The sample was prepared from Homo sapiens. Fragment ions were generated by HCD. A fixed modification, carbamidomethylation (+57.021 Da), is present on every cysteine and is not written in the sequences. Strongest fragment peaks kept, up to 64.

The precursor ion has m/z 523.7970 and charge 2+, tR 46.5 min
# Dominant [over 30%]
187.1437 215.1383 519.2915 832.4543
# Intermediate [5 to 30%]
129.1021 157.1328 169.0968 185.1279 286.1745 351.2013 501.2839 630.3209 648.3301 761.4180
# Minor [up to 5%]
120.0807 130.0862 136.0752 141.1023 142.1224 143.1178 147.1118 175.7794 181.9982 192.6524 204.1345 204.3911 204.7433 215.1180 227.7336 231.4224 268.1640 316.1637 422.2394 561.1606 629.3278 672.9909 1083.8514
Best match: TLALEPAFGK
Confidence: 99%
Modifications: none | Chemical formula: C49H79N11O14 | Calculated mass: 1045.5808 Da | Precursor mass error: -1.3 ppm | Share of listed intensity explained: 92% | Cleavages seen: 8 of 9 | Protein's organism: Homo sapiens | Neutral mass: 1045.579 Da | Stretches of unproven order: T1-L2
Ion assignments: 120.0807: imm. F | 129.1021: y1-H2O | 130.0862: y1-NH3 | 141.1023: PA-CO internal | 147.1118: y1 | 157.1328: LA-CO internal | 169.0968: PA internal | 185.1279: LA internal | 187.1437: a2 | 204.1345: y2 | 215.1383: b2 | 268.1640: b3-H2O | 286.1745: b3 | 316.1637: PAF internal | 351.2013: y3 | 422.2394: y4 | 519.2915: y5 | 630.3209: y6-H2O | 648.3301: y6 | 761.4180: y7 | 832.4543: y8